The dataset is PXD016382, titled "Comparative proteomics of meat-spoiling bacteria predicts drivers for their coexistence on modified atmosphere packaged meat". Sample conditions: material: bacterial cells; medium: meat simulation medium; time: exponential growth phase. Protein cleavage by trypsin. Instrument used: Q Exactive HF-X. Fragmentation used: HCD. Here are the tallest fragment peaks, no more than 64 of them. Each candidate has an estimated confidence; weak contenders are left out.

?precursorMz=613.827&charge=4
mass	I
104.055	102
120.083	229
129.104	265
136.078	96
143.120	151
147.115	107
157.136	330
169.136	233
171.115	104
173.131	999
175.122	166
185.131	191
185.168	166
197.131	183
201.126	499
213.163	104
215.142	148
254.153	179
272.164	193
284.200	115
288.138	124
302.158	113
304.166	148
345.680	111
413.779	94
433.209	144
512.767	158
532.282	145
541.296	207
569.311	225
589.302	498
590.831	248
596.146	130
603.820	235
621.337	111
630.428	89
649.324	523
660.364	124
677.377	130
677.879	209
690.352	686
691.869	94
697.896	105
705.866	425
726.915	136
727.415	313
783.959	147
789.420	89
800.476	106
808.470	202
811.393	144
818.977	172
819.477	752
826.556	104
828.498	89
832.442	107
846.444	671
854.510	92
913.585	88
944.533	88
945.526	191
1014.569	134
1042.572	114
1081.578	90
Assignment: GMGIGKPHVM[Oxidation]IC[Carbamidomethyl]IPVGVTGVEER
Match confidence: 60%
Alternatives: GM[Oxidation]GIGKPHVMIC[Carbamidomethyl]IPVGVTGVEER (confidence 35%)
The peaks do not settle the modification site.
Organism: Brochothrix thermosphacta
Neutral mass: 2451.279 Da
Fragment ions for the first candidate: 104.055 [imm M]; 175.122 [y1]; 254.153 [internal PVG]; 302.158 [internal MGI]; 304.166 [y2]; 345.680 [y6^2+]; 433.209 [y3]; 512.767 [b10^2+]; 532.282 [y4]; 569.311 [b11^2+]; 589.302 [y5]; 649.324 [b12^2+]; 690.352 [y6]; 705.866 [b13^2+]; 789.420 [y7]; 832.442 [b16^2+]; 846.444 [y8]; 1042.572 [y10]